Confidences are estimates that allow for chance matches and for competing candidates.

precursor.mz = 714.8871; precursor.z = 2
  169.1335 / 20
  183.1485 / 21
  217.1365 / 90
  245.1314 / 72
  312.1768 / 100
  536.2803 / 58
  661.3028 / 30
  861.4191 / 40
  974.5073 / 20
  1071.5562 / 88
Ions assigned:
| m/z | ion |
|---|---|
| 217.1365 | a2 |
| 245.1314 | b2 |
| 312.1768 | y2 |
| 536.2803 | y9(2+) |
| 661.3028 | y5 |
| 861.4191 | y7 |
| 974.5073 | y8 |
| 1071.5562 | y9 |
Peptide call: LMLPISLSFDHR
How sure: 99%
Competing matches: none found
Theoretical neutral mass: 1427.7595 Da; Precursor mass error: +0.1 ppm; Backbone bonds with an ion: 6 of 11; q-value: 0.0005; From protein: Dihydrolipoyllysine-residue acetyltransferase component of pyruvate dehydrogenase complex (aceF, P06959); Location: 593-604; Protein's organism: Escherichia coli

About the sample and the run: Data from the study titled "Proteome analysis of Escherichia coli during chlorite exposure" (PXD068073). Organism of origin: Escherichia coli. Proteolytic enzyme: trypsin. Acquisition was done on Orbitrap Astral.